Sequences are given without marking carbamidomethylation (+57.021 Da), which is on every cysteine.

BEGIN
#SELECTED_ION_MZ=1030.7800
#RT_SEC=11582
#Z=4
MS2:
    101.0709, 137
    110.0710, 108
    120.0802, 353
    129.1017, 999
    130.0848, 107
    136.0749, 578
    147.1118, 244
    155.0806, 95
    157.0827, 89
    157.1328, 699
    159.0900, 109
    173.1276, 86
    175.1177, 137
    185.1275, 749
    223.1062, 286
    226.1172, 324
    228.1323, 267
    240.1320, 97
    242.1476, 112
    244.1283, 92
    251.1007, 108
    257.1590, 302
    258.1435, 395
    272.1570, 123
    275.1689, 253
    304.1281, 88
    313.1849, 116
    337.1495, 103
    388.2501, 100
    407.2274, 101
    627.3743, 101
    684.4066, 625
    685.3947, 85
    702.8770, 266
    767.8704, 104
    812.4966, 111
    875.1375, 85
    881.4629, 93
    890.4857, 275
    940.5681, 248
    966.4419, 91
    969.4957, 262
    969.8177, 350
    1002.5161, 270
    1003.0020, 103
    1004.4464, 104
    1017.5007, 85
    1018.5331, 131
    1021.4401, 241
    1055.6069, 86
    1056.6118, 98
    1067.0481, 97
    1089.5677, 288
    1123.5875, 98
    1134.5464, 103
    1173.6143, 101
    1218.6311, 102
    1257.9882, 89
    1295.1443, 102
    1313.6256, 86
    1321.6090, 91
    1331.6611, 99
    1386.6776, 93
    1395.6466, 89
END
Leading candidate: LASYLDKVQALEEANNDLENKIQ[Deamidated]DWYDKKGPAAIQK - 0.50; or LASYLDKVQALEEANNDLEN[Deamidated]KIQDWYDKKGPAAIQK - 0.40
Taxon: Homo sapiens
Fragment ions (first sequence): 147.1118: y1, 275.1689: y2, 388.2501: y3, 627.3743: y6, 684.4066: y7, 812.4966: y8, 940.5681: y9, 1055.6069: y10, 702.8770: y12 2+, 881.4629: y15 2+, 1002.5161: y17 2+, 1067.0481: y18 2+, 1123.5875: y19 2+, 1295.1443: y22 2+, 185.1275: b2, 272.1570: b3, 890.4857: b8, 1018.5331: b9, 1089.5677: b10, 129.1017: y1-H2O, 130.0848: y1-NH3, 258.1435: y2-NH3, 257.1590: y5-NH3 2+, 1386.6776: y24-NH3 2+, 157.1328: a2, 155.0806: GP internal, 223.1062: SY-CO internal, 226.1172: GPA internal, 228.1323: VQ internal, 240.1320: PAA internal, 242.1476: IQ internal, 244.1283: DK internal, 251.1007: SY internal, 313.1849: QAL internal, 101.0709: imm(Q), 136.0749: imm(Y), 159.0900: imm(W), 1056.6118: y10 isotope

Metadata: Sample: Homo sapiens. Conditions of this sample: material: peripheral blood mononuclear cells; treatment: inflammatory stimulation; extract: cytoplasmic protein fraction; method: Q Exactive, shotgun LC-MS/MS. Protease used: trypsin. Fragmented by HCD.